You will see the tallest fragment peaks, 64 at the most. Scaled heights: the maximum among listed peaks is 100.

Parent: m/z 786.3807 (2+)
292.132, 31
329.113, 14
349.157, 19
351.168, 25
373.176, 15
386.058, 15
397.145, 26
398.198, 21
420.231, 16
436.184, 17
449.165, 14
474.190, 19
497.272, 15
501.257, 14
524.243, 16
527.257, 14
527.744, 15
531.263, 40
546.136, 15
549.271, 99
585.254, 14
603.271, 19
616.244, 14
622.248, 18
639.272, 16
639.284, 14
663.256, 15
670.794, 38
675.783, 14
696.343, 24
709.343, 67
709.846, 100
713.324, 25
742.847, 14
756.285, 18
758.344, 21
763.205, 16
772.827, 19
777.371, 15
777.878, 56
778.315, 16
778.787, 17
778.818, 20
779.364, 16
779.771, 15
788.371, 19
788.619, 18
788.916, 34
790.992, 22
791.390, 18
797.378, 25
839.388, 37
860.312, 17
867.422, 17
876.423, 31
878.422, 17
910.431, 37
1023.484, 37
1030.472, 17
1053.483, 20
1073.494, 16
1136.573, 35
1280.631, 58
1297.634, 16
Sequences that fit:
* PGHGSLFIEDTAAEK	0.99
Modifications: none; Formula: C69H106N18O24; Monoisotopic mass: 1570.7627 Da; Bond coverage: 8 of 14; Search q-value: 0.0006; Measured neutral mass: 1570.747 Da
Peak annotations:
m/z 292.132: b3
m/z 349.157: b4
m/z 373.176: y7-H2O^2
m/z 436.184: b5
m/z 501.257: y5-H2O
m/z 527.257: b10^2
m/z 531.263: b6-H2O
m/z 549.271: b6
m/z 696.343: b7
m/z 709.343: y13^2
m/z 709.846: y13^2 iso1
m/z 713.324: b14^2
m/z 777.371: p-H2O^2
m/z 777.878: p-NH3^2
m/z 876.423: y8
m/z 1023.484: y9
m/z 1053.483: b10
m/z 1136.573: y10
m/z 1280.631: y12

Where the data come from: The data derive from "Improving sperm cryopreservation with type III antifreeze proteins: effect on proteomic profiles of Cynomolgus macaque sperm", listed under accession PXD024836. Sample conditions: organism: Macaca fascicularis; material: sperm. The peptides result from digestion with trypsin. Acquired on timsTOF Pro.